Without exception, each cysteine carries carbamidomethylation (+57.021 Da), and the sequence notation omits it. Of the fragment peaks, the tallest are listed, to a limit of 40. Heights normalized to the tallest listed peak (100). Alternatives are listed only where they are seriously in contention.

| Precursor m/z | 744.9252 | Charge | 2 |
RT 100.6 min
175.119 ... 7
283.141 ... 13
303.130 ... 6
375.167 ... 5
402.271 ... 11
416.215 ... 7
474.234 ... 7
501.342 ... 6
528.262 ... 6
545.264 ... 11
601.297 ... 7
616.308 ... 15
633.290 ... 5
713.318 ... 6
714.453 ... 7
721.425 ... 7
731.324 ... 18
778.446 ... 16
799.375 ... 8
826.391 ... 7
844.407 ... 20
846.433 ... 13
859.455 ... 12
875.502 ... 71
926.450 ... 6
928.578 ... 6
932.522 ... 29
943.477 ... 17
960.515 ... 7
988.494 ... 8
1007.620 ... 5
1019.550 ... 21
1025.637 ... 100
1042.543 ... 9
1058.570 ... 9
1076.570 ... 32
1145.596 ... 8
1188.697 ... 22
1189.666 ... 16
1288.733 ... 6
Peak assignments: y1 175.119 | b3-H2O 283.141 | y6 714.453 | y8 928.578 | y9-H2O 1007.620 | y9 1025.637 | y10 1188.697
Peptide call: ATQYPTLLLELAR
Probability correct: 0.90
Molecular formula: C68H113N17O20
Mass error: +0.7 ppm
Backbone bonds with an ion: 5 of 12
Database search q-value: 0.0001
Protein match: Cilia- and flagella-associated protein 43 (g.10408, A0A1B6FHM7)

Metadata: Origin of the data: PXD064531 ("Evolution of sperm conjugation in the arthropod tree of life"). Sample details: organism: Cuerna striata; material: spermatostyles (pooled from several males); extract: SDS-PAGE gel slice, in-gel tryptic digest; fraction: gel slice 2. The peptides come from proteins digested with trypsin. The experiment used Orbitrap Fusion Lumos as its mass spectrometer.